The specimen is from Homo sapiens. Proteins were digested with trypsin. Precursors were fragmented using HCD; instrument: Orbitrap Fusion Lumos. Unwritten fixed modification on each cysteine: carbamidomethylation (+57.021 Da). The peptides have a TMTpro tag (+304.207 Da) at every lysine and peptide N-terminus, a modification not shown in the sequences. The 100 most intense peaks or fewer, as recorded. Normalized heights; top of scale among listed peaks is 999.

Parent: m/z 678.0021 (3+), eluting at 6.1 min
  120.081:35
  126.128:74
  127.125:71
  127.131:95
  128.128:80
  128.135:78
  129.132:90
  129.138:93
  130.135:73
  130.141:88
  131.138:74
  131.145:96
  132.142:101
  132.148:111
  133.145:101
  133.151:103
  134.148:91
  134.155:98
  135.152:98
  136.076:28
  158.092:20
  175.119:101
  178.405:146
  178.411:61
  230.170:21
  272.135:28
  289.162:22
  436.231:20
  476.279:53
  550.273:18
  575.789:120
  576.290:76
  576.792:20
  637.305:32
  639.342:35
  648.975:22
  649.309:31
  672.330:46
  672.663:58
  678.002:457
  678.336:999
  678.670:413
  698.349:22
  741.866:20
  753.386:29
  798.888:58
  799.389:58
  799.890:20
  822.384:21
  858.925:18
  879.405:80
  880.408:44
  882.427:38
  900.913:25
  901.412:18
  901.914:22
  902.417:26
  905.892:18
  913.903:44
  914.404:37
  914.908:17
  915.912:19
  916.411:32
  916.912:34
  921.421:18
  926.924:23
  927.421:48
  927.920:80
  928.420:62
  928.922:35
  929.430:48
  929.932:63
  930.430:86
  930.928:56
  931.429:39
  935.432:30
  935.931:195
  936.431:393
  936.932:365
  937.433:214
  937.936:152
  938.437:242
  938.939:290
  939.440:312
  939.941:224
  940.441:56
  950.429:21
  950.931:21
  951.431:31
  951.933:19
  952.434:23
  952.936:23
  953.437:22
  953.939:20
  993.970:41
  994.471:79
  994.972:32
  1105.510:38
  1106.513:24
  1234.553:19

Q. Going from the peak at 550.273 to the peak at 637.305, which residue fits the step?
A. Spacing 87.032 -> serine (S), residue mass 87.032.

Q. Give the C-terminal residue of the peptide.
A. R (arginine).

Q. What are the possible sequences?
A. GNYNESR(+28.03)GGQSNFNR - 90%

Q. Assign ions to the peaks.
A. 120.081 is imm. F, 126.128 is reporter ion, 127.125 is reporter ion, 127.131 is reporter ion, 128.128 is reporter ion, 128.135 is reporter ion, 129.132 is reporter ion, 129.138 is reporter ion, 130.135 is reporter ion, 130.141 is reporter ion, 131.138 is reporter ion, 131.145 is reporter ion, 132.142 is reporter ion, 132.148 is reporter ion, 133.145 is reporter ion, 133.151 is reporter ion, 134.148 is reporter ion, 134.155 is reporter ion, 135.152 is reporter ion, 136.076 is imm. Y, 158.092 is y1-NH3, 175.119 is y1, 272.135 is y2-NH3, 289.162 is y2, 436.231 is y3, 476.279 is b2, 550.273 is y4, 575.789 is y10(2+), 576.290 is y10(2+) 13C, 576.792 is y10(2+) 13C2, 637.305 is y5, 639.342 is b3, 672.330 is p-NH3(3+), 672.663 is p-NH3(3+) 13C, 678.002 is p(3+), 678.336 is p(3+) 13C, 678.670 is p(3+) 13C2, 698.349 is b10(2+), 741.866 is b11(2+), 753.386 is b4, 798.888 is b12(2+), 799.389 is b12(2+) 13C, 799.890 is b12(2+) 13C2, 822.384 is y7, 879.405 is y8, 880.408 is y8 13C, 882.427 is b5

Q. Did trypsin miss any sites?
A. No missed sites.